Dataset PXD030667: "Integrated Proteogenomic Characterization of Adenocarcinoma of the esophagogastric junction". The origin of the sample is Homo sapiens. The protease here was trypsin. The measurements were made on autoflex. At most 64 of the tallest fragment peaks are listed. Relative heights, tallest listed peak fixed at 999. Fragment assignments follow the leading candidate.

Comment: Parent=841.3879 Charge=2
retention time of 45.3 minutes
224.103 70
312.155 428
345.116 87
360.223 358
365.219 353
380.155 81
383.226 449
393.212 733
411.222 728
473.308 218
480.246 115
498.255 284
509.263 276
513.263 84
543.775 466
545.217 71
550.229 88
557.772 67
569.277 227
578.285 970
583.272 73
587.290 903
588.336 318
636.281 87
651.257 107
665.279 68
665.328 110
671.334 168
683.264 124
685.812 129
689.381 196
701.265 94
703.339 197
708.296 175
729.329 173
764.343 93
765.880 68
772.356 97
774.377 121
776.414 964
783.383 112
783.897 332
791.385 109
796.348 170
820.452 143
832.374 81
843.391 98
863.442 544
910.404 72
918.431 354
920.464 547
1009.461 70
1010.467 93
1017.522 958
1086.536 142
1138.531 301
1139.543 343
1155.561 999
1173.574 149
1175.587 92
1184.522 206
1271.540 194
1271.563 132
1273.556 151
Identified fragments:
360.22: y3 +NVK
473.31: y4 +I
588.34: y5 +D
689.38: y6 +T
776.41: y7 +S
863.44: y8 +S
920.46: y9 +G
1017.52: y10 +P
509.26: y10^2+
1184.52: y11 +S[+79.9663]
1271.54: y12 +S
636.28: y12^2+
685.81: y13^2+ +V
729.33: y14^2+ +S
312.16: b3 +[-17.0265]-QIS
411.22: b4 +V
498.26: b5 +S
1086.54: y11-H3PO4
543.78: y11-H3PO4^2+
1173.57: y12-H3PO4
587.29: y12-H3PO4^2+
393.21: b4-H2O
480.25: b5-H2O
383.23: a4
832.37: precursor-H2O^2+
545.22: internal PGSSTD
Top hit: [-17.0265]-QISVSS[+79.9663]PGSSTDINVK (prob. 99%)
Formula: C67H113N18O30P | Calculated monoisotopic mass: 1680.7608 Da | Precursor mass error: +0.3 ppm | Share of listed intensity explained: 58% | Protein: Hepatocyte nuclear factor 4-gamma (HNF4G, Q14541) | Protein's organism: Homo sapiens | Precursor neutral mass: 1680.761 Da | Order taken from the database: Q1-I2, N14-K16